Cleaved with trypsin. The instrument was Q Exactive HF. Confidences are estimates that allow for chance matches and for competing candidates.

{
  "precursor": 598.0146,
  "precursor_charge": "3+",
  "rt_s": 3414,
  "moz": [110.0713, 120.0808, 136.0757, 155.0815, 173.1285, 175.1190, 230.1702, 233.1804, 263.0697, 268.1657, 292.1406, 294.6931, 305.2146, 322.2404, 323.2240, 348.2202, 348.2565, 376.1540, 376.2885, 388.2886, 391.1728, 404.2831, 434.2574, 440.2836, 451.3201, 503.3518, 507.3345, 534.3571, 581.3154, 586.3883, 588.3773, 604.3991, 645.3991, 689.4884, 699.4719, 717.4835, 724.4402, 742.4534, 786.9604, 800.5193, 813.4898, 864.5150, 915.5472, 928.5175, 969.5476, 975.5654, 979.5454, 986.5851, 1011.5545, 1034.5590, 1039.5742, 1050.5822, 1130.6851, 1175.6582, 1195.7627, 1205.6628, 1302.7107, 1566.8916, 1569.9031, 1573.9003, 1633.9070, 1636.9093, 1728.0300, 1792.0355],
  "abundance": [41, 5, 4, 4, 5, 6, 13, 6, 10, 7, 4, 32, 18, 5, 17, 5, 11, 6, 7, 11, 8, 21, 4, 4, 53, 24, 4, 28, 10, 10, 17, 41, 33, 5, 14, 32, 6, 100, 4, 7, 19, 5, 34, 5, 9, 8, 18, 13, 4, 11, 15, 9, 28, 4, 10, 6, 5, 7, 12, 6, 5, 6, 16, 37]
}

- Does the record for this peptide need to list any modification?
  Yes. Modification list: a TMTpro tag on the N-terminus, oxidation on M5 and a TMTpro tag on K11.

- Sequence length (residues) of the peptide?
  It contains 11 residues.

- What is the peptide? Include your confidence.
  [TMTpro]-VVTLM[Oxidation]DAPGHK[TMTpro]
Est. probability: 0.99

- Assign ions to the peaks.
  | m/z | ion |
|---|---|
| 451.3201 | y1 |
| 588.3773 | y2 |
| 294.6931 | y2 2+ |
| 645.3991 | y3 |
| 742.4534 | y4 |
| 813.4898 | y5 |
| 928.5175 | y6 |
| 404.2831 | b1 |
| 503.3518 | b2 |
| 604.3991 | b3 |
| 717.4835 | b4 |
| 864.5150 | b5 |
| 979.5454 | b6 |
| 1050.5822 | b7 |
| 724.4402 | y4-H2O |
| 1011.5545 | y7-CH4SO |
| 586.3883 | b3-H2O |
| 699.4719 | b4-H2O |
| 800.5193 | b5-CH4SO |
| 915.5472 | b6-CH4SO |
| 986.5851 | b7-CH4SO |
| 376.2885 | a1 |
| 689.4884 | a4 |
| 1792.0355 | prec |
| 155.0815 | internal PG |
| 263.0697 | internal M[Oxidation]D |
| 292.1406 | internal PGH |
| 376.1540 | internal LM[Oxidation]D |
| 110.0713 | imm(H) |
| 305.2146 | tag ion |

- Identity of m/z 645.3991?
  Assignment for m/z 645.3991: y3, i.e. the last 3 residues (GHK), charge 1+.

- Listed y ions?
  y1, y2, y3, y4, y5 and y6.